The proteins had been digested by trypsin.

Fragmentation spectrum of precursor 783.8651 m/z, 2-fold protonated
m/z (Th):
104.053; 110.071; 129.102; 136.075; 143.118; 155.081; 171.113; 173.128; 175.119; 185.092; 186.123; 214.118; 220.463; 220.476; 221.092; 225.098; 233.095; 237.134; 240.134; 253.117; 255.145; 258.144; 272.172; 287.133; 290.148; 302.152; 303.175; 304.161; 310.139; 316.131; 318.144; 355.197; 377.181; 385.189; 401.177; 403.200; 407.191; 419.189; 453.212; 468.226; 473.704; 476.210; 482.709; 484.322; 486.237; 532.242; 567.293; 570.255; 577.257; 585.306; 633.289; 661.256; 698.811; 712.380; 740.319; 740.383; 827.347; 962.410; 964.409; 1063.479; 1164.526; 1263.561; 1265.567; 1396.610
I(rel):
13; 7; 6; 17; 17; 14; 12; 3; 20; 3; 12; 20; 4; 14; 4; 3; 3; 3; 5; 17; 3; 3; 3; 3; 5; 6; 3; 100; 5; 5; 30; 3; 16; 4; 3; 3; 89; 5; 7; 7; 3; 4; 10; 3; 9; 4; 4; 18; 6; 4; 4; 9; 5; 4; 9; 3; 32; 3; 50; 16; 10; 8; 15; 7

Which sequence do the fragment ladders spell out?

Given a precursor m/z of 783.8651 and a charge of 2+, the neutral mass equals 1565.716 Da.

Beginning at water plus a proton (19.018), read the y ions from the C-terminus:
y1 175.119: +156.101 = R
y2 304.161: +129.042 = a gap consistent with E
y3 419.189: +115.028 = D
y4 476.210: +57.021 = G
y5 577.257: +101.047 = T
y6 740.319: +163.062 = Y
y7 827.347: +87.028 = S
y8 964.409: +137.062 = H
y9 1063.479: +99.070 = V
y10 1164.526: +101.047 = T
y11 1265.567: +101.041 = T
y12 1396.610: +131.043 = M
Between the last y ion and the whole peptide (MH+): 170.11 = a gap that may be A + V, or G + L/I (this step gives no order)

Stepping through the b ions from the N-terminus, beginning from a proton (1.007):
b2 171.113: +170.106 = a gap that may be A + V, or G + L/I (this step gives no order)
b3 302.152: +131.039 = M
b4 403.200: +101.048 = T
b? 1263.561: +860.361 = an open gap
Whole peptide (MH+, less water) minus the last b ion: 285.15 = a gap that may be E + R, or V + W (this step gives no order)

Putting the steps together: {170.106}MTTVHSYTGD{129.042}R. This is not a full sequence.

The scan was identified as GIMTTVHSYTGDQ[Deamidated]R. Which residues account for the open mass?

170.106: GI, 170.106 by calculation
129.042: Q[Deamidated], 129.043 by calculation
Whole peptide: calculated 1565.714 Da, measured 1565.716.

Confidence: 0.99
Assignments: 175.119 [y1], 304.161 [y2], 419.189 [y3], 476.210 [y4], 577.257 [y5], 740.319 [y6], 827.347 [y7], 964.409 [y8], 482.709 [y8²⁺], 1063.479 [y9], 532.242 [y9²⁺], 1164.526 [y10], 1265.567 [y11], 633.289 [y11²⁺], 1396.610 [y12], 698.811 [y12²⁺], 171.113 [b2], 302.152 [b3], 403.200 [b4], 1263.561 [b12], 287.133 [y2-NH3], 401.177 [y3-H2O], 473.704 [y8-H2O²⁺], 385.189 [b4-H2O], 486.237 [b5-H2O], 585.306 [b6-H2O], 143.118 [a2], 225.098 [internal HS], 233.095 [internal MT], 237.134 [internal VH], 104.053 [immonium M], 110.071 [immonium H], 136.075 [immonium Y]